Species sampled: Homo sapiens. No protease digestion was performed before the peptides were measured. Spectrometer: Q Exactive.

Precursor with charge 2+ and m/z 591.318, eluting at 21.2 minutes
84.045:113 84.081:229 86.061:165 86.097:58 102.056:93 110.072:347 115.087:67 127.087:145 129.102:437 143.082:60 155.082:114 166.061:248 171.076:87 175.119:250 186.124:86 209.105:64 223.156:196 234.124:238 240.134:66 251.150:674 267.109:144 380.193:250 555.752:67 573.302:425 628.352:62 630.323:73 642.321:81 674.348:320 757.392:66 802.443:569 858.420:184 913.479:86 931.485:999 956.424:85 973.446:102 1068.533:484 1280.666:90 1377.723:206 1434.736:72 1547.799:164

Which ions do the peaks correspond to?
| m/z | ion |
|---|---|
| 175.119 | y(1) |
| 573.302 | y(5) |
| 674.348 | y(6) |
| 802.443 | y(7) |
| 931.485 | y(8) |
| 251.150 | b(2) |
| 380.193 | b(3) |
| 913.479 | y(8)-H2O |
| 223.156 | a(2) |
| 267.109 | int HE |
| 84.045 | imm(E-H2O) |
| 84.081 | imm(K-NH3) |
| 86.097 | imm(L/I) |
| 102.056 | imm(E) |
| 110.072 | imm(H) |

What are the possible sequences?
1. LHEKTPVSDR, probability 0.99

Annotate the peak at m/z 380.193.
The ion b(3) gives the peak at m/z 380.193; it corresponds to the first 3 residues (LHE), charge 1+.

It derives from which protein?
Albumin (ALB, P02768), residues 487 to 496.

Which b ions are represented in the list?
b2 and b3.